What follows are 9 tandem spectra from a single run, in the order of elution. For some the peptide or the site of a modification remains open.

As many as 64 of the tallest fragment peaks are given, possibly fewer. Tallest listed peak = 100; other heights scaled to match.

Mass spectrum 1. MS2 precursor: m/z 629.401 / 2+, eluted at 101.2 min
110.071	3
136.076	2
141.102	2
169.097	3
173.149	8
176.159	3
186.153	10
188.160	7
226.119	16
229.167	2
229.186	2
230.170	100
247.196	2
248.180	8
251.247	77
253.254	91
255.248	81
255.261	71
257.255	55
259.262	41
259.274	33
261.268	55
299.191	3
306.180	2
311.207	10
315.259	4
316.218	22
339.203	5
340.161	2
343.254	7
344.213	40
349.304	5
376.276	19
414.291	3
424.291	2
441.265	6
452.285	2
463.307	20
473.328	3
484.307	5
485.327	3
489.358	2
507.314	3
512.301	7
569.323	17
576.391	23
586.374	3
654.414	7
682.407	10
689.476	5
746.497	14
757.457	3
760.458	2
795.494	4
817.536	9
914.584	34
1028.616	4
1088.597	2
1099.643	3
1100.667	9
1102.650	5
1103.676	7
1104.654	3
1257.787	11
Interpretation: RLNGQLSLK[TMT6plex] (uncertain, 50%)
Precursor neutral mass: 1256.787 Da
Identified fragments: y1 +K[TMT6plex] (376.28) | y2 +L (489.36) | y3 +S (576.39) | y4 +L (689.48) | y5 +Q (817.54) | b4 (441.27) | b5 +Q (569.32) | b6 +L (682.41) | precursor (1257.79) | tag ion (230.17)

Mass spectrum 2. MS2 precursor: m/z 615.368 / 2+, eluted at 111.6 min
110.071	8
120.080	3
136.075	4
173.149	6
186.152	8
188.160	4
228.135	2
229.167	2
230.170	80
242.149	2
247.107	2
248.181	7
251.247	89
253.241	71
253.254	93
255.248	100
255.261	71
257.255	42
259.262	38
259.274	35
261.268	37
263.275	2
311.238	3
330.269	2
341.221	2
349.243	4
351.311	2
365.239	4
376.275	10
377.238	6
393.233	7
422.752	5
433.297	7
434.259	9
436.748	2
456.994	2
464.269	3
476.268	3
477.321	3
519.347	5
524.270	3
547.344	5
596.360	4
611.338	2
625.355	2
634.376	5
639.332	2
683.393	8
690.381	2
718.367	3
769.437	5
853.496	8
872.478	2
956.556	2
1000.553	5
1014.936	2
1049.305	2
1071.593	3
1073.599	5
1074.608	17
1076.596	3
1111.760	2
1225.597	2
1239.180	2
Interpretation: [TMT6plex]-FGLSYGK[TMT6plex] (favoured, 75%)
Precursor neutral mass: 1228.721 Da
Identified fragments: y1 +K[TMT6plex] (376.28) | y2 +G (433.30) | y3 +Y (596.36) | y4 +S (683.39) | y6 +GL (853.50) | b1 +[TMT6plex]-F (377.24) | b2 +G (434.26) | b3 +L (547.34) | b4 +S (634.38) | a1 (349.24) | a3 (519.35) | imm F (120.08) | imm Y (136.08) | tag ion (230.17)

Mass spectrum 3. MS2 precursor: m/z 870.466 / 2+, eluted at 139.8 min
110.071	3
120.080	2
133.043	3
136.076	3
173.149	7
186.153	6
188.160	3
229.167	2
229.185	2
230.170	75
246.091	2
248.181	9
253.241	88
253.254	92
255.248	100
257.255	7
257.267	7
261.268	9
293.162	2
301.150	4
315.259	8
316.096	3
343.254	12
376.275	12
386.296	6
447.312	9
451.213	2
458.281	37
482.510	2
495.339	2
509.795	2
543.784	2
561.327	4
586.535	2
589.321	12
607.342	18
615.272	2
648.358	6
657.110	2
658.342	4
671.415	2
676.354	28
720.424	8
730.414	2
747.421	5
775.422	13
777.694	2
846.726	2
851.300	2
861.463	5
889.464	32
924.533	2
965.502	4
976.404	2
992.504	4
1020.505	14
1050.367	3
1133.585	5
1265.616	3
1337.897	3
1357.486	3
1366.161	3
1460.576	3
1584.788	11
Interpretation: [TMT6plex]-LDMSVNMIC[Carbamidomethyl]AK[TMT6plex] (secure, 99%)
Taxon: Mytilus galloprovincialis; Precursor neutral mass: 1738.917 Da
Identified fragments: y1 +K[TMT6plex] (376.28) | y2 +A (447.31) | y3 +C[Carbamidomethyl] (607.34) | y4 +I (720.42) | y6 +NM (965.50) | b1 +[TMT6plex]-L (343.25) | b2 +D (458.28) | b3 +M (589.32) | b4 +S (676.35) | b5 +V (775.42) | b6 +N (889.46) | b7 +M (1020.51) | b8 +I (1133.59) | y9-NH3 (1265.62) | b4-H2O (658.34) | a1 (315.26) | a3 (561.33) | a4 (648.36) | a5 (747.42) | a7 (992.50) | precursor-H2O++ (861.46) | int(SVN) (301.15) | imm C(cam) (133.04) | tag ion (230.17)

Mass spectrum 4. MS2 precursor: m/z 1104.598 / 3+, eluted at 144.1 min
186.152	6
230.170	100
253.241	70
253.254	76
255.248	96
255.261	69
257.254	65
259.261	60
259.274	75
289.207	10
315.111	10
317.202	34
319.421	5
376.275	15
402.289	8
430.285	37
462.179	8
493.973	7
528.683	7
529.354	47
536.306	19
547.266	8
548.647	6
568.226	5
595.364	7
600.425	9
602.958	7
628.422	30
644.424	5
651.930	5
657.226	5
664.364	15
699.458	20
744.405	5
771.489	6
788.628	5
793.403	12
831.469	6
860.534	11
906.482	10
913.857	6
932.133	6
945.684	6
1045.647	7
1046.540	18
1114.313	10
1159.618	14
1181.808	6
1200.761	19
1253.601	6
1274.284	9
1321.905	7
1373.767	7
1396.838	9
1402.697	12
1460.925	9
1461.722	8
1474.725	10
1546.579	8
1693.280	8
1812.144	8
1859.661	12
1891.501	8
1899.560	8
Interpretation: [TMT6plex]-SIVVASGK[TMT6plex]PGC[Carbamidomethyl]FIAGADIGM[Oxidation]LEQC[Carbamidomethyl]K[TMT6plex] (probable, 95%)
Taxon: Mytilus galloprovincialis; Precursor neutral mass: 3310.772 Da
Identified fragments: y1 +K[TMT6plex] (376.28) | y2 +C[Carbamidomethyl] (536.31) | y3 +Q (664.36) | y4 +E (793.40) | y5 +L (906.48) | b1 +[TMT6plex]-S (317.20) | b2 +I (430.29) | b3 +V (529.35) | b4 +V (628.42) | b5 +A (699.46) | b8 +SGK[TMT6plex] (1200.76) | b12++ (831.47) | y7-NH3++ (547.27) | a1 (289.21) | a2 (402.29) | a4 (600.43) | int(PGC[Carbamidomethyl]) (315.11) | int(PGC[Carbamidomethyl]F) (462.18) | tag ion (230.17)

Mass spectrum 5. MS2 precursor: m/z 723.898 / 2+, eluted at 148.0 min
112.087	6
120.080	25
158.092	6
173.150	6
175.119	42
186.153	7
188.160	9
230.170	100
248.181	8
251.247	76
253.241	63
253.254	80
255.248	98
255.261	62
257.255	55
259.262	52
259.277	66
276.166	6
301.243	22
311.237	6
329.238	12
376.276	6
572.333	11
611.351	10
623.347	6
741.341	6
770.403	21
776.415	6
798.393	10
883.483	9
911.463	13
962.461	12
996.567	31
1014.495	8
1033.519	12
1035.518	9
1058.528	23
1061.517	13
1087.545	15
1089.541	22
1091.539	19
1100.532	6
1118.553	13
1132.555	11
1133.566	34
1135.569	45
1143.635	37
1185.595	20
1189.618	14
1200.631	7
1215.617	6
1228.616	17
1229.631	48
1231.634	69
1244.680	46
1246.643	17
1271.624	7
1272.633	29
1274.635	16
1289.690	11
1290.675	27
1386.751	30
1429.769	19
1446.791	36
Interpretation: [TMT6plex]-VFGNELLFTR with a sodium ion in place of a proton (+21.982 Da); the site is not settled (uncertain, 40%)
Precursor neutral mass: 1445.781 Da
Identified fragments: y1 +R (175.12) | y2 +T (276.17) | y9 (1118.55) | b1 +[TMT6plex]-V (329.24) | b5 (798.39) | y1-NH3 (158.09) | a1 (301.24) | a5 (770.40) | precursor (1446.79) | imm R-NH3 (112.09) | imm F (120.08) | tag ion (230.17)

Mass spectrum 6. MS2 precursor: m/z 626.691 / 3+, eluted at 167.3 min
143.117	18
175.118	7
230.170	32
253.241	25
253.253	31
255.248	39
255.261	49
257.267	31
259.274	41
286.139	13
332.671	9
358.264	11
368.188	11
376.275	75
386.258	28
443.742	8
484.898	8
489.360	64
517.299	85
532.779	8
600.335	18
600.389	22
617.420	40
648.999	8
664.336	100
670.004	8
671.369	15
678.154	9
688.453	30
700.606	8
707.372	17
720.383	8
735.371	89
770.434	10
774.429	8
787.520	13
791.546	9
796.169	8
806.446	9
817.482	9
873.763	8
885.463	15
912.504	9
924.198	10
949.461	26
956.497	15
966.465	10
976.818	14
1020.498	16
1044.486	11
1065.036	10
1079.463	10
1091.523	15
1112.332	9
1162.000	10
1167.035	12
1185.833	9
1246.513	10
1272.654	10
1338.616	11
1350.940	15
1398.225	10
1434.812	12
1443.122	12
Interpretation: [TMT6plex]-GVMM[Oxidation]AVDAAVAQLK[TMT6plex] (favoured, 75%)
Precursor neutral mass: 1877.051 Da
Identified fragments: y1 +K[TMT6plex] (376.28) | y2 +L (489.36) | y3 +Q (617.42) | y4 +A (688.45) | y5 +V (787.52) | b2 +[TMT6plex]-GV (386.26) | b3 +M (517.30) | b4 +M[Oxidation] (664.34) | b5 +A (735.37) | b7 +VD (949.46) | b8 +A (1020.50) | y3-NH3 (600.39) | b4-CH4SO (600.34) | b5-CH4SO (671.37) | b7-CH4SO (885.46) | a2 (358.26) | a5 (707.37) | int(AVD) (286.14) | tag ion (230.17)

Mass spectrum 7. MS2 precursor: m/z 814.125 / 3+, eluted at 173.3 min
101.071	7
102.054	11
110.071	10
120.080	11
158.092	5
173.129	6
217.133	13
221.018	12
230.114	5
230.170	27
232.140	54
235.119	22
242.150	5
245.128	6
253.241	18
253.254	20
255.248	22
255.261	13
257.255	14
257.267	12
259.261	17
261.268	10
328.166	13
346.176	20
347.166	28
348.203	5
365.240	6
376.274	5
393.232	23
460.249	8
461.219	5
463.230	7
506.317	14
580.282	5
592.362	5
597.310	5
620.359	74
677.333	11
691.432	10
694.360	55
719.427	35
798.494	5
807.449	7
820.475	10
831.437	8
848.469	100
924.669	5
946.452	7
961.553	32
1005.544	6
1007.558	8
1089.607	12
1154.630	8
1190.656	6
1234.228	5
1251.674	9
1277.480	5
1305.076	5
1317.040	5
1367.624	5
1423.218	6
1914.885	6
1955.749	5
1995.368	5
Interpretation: [TMT6plex]-YLNVELQTPFTVIPHLNGR (secure, 99%)
Taxon: Mytilus galloprovincialis; Precursor neutral mass: 2439.353 Da
Identified fragments: y2 +GR (232.14) | b1 +[TMT6plex]-Y (393.23) | b2 +L (506.32) | b3 +N (620.36) | b4 +V (719.43) | b5 +E (848.47) | b6 +L (961.55) | b7 +Q (1089.61) | b8 +T (1190.66) | y1-NH3 (158.09) | b5-NH3 (831.44) | a1 (365.24) | a3 (592.36) | a4 (691.43) | a5 (820.48) | int(PF-CO) (217.13) | int(QT) (230.11) | int(PH) (235.12) | int(LQ) (242.15) | int(PF) (245.13) | int(TPF-H2O) (328.17) | int(TPF) (346.18) | int(IPH) (348.20) | imm Q (101.07) | imm E (102.05) | imm H (110.07) | imm F (120.08) | tag ion (230.17)

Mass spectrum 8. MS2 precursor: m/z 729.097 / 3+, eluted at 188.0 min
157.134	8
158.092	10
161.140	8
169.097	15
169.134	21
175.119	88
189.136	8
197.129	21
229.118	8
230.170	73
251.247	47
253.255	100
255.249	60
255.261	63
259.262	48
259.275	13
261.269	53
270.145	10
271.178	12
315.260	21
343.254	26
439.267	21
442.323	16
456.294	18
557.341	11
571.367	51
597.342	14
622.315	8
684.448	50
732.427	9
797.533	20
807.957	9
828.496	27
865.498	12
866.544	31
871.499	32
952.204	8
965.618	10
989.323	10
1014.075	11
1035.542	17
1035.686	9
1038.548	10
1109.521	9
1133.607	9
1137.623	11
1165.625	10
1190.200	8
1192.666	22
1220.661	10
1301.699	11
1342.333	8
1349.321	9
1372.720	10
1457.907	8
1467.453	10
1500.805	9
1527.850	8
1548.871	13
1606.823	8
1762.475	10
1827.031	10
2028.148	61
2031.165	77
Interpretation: [TMT6plex]-LVELLASNEVPVITPALR and a sodium ion in place of a proton (+21.982 Da), position not fixed by the fragments (probable, 90%)
Taxon: Mytilus galloprovincialis; Precursor neutral mass: 2184.269 Da
Identified fragments: y1 +R (175.12) | y4 +PAL (456.29) | y5 +T (557.34) | y8 +PVI (866.54) | y9 +V (965.62) | y15++ (807.96) | b1 +[TMT6plex]-L (343.25) | b2 +V (442.32) | b3 +E (571.37) | b4 +L (684.45) | b5 +L (797.53) | b9 (1220.66) | b15 (1827.03) | y1-NH3 (158.09) | y2-NH3 (271.18) | y4-NH3 (439.27) | a1 (315.26) | int(TPA) (270.15) | tag ion (230.17)

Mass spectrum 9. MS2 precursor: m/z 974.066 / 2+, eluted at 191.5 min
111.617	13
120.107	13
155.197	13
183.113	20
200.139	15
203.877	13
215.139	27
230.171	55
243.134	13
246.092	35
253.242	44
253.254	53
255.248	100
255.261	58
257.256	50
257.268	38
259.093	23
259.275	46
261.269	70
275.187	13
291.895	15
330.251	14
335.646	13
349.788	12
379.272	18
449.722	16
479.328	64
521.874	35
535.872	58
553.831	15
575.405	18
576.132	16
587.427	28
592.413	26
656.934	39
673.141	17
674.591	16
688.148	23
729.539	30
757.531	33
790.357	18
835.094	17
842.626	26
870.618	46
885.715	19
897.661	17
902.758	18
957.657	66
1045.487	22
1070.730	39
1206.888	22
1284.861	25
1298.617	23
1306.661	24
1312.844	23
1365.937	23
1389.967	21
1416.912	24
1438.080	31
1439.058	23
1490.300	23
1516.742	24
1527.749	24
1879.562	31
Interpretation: [TMT6plex]-K[TMT6plex]GILSLLEMNLEE (secure, 99%)
Taxon: Mytilus galloprovincialis; Precursor neutral mass: 1946.117 Da
Identified fragments: b1 +[TMT6plex]-K[TMT6plex] (587.43) | b3 +GI (757.53) | b4 +L (870.62) | b5 +S (957.66) | b6 +L (1070.73) | b6++ (535.87) | b7++ +L (592.41) | b8 +E (1312.84) | b8++ (656.93) | y2-H2O (259.09) | a3 (729.54) | a4 (842.63) | a8 (1284.86) | tag ion (230.17)

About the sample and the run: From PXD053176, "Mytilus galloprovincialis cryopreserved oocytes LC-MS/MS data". Sampled organism(s): Mytilus galloprovincialis. The sample: material: oocytes; multiplexed conditions: seawater control, DMSO 1.5 M, ethylene glycol 1.5 M, each cryoprotectant with flash freezing or monitored slow freezing; fraction: 7. Digestion protease: trypsin. The measurements were made on LTQ Orbitrap Elite.